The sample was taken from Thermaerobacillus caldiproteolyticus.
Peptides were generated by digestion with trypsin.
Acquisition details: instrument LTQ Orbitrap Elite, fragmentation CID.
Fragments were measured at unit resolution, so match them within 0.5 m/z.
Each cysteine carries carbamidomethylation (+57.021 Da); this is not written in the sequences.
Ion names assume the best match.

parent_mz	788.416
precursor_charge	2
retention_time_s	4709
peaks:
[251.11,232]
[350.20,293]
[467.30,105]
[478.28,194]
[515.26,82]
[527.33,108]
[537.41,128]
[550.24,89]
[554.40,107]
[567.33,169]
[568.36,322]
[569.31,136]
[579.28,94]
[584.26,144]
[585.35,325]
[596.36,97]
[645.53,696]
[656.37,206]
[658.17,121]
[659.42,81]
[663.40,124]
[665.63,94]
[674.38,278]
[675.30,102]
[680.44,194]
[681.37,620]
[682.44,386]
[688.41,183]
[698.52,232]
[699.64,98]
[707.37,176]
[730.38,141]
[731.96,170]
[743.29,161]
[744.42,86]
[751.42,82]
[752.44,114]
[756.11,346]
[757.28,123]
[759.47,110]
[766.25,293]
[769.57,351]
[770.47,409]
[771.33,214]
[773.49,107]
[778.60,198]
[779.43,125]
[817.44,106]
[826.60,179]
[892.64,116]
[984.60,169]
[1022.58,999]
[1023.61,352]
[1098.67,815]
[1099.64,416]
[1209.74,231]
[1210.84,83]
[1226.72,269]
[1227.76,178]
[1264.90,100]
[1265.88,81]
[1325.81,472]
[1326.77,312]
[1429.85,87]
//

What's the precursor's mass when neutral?
In daltons, 1574.817, from (m/z − 1.00728) × 2.

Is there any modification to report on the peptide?
Nope.

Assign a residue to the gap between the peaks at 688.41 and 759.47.
A residue mass of 71.04, that of alanine (A), matches the observed gap of 71.06.

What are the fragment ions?
659.42 y4, 817.44 y6, 1098.67 y9, 1226.72 y10, 1325.81 y11, 663.40 y11++, 731.96 y12++, 251.11 b2, 350.20 b3, 478.28 b4, 688.41 b6, 759.47 b7, 1429.85 b12, 984.60 y8-NH3, 1099.64 y9 isotope, 1227.76 y10 isotope, 1326.77 y11 isotope

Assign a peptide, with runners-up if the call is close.
LHVQPIAGTYWYK [almost certain, 98%]

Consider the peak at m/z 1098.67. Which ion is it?
m/z 1098.67 represents y9, namely the last 9 residues (PIAGTYWYK), charge 1+.